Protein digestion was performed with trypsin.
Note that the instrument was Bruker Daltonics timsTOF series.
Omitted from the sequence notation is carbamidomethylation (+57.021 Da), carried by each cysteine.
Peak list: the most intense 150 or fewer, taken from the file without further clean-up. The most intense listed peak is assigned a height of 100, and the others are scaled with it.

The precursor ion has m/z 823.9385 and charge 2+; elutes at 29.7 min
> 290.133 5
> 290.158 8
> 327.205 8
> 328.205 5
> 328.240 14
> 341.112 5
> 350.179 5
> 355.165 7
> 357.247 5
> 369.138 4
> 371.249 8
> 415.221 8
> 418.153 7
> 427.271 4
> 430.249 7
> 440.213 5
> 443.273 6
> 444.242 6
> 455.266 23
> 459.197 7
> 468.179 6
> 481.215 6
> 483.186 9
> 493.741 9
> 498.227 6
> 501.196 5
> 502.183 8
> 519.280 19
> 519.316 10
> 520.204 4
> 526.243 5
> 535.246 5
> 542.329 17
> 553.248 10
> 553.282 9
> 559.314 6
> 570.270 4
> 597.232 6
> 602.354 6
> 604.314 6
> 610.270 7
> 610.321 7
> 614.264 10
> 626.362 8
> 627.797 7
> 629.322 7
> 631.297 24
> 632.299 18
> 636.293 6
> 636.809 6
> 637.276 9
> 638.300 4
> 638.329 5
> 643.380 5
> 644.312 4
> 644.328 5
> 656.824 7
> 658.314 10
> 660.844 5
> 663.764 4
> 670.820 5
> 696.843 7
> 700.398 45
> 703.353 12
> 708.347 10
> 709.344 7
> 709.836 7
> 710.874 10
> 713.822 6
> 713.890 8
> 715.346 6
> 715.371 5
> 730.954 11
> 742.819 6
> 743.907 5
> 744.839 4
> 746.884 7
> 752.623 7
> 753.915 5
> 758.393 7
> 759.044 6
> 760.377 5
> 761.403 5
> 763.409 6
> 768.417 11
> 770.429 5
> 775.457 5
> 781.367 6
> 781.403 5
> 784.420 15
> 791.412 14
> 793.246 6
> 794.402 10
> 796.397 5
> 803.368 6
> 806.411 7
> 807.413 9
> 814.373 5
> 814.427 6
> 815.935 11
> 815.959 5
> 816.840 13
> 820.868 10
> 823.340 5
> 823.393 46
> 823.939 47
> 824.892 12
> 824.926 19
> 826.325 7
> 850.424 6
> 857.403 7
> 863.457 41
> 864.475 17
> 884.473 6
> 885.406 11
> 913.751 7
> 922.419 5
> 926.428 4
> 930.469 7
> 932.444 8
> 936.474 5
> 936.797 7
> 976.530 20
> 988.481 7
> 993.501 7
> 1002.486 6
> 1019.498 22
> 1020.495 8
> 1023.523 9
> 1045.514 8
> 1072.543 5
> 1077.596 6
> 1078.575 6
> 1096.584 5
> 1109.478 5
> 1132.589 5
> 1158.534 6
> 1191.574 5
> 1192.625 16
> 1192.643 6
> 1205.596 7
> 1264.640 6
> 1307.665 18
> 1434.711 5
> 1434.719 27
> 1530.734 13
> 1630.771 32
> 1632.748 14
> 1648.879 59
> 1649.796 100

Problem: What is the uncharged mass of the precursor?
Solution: Using (m/z − 1.00728) × 2, the mass is 1645.862 Da.

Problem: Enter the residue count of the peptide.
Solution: It has 15 residues.

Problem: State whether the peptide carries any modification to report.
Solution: No, there is none to report.

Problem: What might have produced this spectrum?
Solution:
#1 LVNQDTLYGTGQLPK | 99%

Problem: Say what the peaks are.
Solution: b3 (327.21), y3 (357.25), b4 (455.27), y5 (542.33), y6-NH3 (626.36), y6 (643.38), y12++ (660.84), y7 (700.40), y14-H2O++ (758.39), b7 (784.42), parent++ (823.94), y8 (863.46), b8-NH3 (930.47), y9 (976.53), y10 (1077.60), y11 (1192.63), y13 (1434.72)

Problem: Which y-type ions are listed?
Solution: y3, y5, y6, y7, y8, y9, y10, y11, y12 and y13.